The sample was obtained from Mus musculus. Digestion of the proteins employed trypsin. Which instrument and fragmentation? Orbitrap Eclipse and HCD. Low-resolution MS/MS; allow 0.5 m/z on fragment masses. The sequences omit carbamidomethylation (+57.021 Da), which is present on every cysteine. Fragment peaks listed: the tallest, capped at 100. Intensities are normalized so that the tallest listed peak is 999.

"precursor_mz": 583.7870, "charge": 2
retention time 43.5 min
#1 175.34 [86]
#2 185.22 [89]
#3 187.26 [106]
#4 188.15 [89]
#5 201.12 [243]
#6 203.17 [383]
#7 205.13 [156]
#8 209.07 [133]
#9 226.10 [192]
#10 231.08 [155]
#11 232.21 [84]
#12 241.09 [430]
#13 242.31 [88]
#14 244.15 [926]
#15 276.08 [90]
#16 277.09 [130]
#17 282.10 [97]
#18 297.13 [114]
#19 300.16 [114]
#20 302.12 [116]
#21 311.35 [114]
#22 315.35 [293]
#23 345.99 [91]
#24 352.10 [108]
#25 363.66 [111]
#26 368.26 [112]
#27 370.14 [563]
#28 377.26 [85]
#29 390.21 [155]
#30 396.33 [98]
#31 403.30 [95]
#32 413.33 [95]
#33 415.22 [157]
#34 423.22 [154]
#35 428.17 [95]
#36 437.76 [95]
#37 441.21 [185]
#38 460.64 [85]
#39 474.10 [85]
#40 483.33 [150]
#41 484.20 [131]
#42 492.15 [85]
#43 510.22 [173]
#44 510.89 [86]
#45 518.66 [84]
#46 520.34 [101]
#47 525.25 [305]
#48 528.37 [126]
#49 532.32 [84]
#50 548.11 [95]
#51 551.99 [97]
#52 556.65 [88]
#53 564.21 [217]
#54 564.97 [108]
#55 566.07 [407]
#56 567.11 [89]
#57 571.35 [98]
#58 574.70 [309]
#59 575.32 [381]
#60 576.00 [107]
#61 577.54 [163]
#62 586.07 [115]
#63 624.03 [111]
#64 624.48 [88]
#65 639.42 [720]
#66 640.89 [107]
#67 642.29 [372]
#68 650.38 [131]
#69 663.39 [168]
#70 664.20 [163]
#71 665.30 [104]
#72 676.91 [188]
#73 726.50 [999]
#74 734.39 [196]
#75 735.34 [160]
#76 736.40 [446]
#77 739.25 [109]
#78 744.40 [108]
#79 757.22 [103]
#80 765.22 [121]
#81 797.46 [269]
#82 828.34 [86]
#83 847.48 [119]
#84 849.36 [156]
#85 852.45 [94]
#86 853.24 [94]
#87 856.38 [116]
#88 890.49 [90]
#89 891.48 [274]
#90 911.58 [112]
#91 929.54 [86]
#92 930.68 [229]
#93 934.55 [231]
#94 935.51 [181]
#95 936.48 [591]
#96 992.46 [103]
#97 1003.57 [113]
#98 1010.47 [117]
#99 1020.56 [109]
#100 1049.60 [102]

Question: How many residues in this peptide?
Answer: Residue count: 12.

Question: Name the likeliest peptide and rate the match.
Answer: (-17.03)-QEEASGGPLAPK
Match confidence: confident
Close rivals: -

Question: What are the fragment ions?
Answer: 241.09 = b2, 244.15 = y2, 315.35 = y3, 352.10 = b3-H2O, 370.14 = b3, 423.22 = b4-H2O, 441.21 = b4, 510.22 = b5-H2O, 525.25 = y5, 574.70 = p-H2O²⁺, 639.42 = y7, 642.29 = b7, 726.50 = y8, 739.25 = b8, 797.46 = y9, 852.45 = b9, 1020.56 = b11

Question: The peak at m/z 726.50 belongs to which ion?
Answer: m/z 726.50 corresponds to y8, i.e. the last 8 residues (SGGPLAPK), charge 1+.